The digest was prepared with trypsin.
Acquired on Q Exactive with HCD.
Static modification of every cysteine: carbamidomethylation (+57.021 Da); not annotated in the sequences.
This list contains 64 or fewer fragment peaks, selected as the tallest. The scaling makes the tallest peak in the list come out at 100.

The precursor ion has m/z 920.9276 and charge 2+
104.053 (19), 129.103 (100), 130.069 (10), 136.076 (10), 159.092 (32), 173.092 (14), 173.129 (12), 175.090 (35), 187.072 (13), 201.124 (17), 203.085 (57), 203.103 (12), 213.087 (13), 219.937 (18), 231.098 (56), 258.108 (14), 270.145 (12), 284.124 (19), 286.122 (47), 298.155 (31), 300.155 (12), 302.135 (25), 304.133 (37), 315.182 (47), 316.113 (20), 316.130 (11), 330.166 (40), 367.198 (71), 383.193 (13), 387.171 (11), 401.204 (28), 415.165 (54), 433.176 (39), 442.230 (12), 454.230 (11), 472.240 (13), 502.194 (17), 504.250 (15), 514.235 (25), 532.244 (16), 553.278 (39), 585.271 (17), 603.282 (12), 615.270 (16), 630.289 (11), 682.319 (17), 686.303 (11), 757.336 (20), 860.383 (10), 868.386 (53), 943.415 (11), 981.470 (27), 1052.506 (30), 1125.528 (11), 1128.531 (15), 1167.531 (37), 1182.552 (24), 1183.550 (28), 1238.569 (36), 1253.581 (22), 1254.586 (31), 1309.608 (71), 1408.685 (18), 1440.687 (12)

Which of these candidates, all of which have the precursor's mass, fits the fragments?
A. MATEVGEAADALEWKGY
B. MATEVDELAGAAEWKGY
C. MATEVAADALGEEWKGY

Which one? C, MATEVAADALGEEWKGY. b and y ions matched to peaks: 12 for A, 9 for B and 16 for C.

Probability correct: 0.99
Assigned peaks:
m/z 104.053: imm M
m/z 136.076: imm Y
m/z 159.092: imm W
m/z 173.092: internal AT
m/z 175.090: a_2
m/z 187.072: internal AD
m/z 203.085: b_2
m/z 203.103: internal TE-CO
m/z 213.087: internal TE-H2O
m/z 231.098: internal TE
m/z 258.108: internal AAD
m/z 284.124: internal ATE-H2O
m/z 286.122: b_3-H2O
m/z 300.155: internal EVA
m/z 302.135: internal ATE
m/z 304.133: b_3
m/z 315.182: internal WK
m/z 316.113: internal GEE
m/z 316.130: internal EW
m/z 330.166: internal TEV
m/z 367.198: y_3
m/z 401.204: internal ATEV
m/z 415.165: b_4-H2O
m/z 433.176: b_4
m/z 502.194: internal GEEW
m/z 504.250: a_5
m/z 514.235: b_5-H2O
m/z 532.244: b_5
m/z 553.278: y_4
m/z 585.271: b_6-H2O
m/z 603.282: b_6
m/z 682.319: y_5
m/z 860.383: b_9
m/z 868.386: y_7
m/z 981.470: y_8
m/z 1052.506: y_9
m/z 1167.531: y_10
m/z 1238.569: y_11
m/z 1309.608: y_12
m/z 1408.685: y_13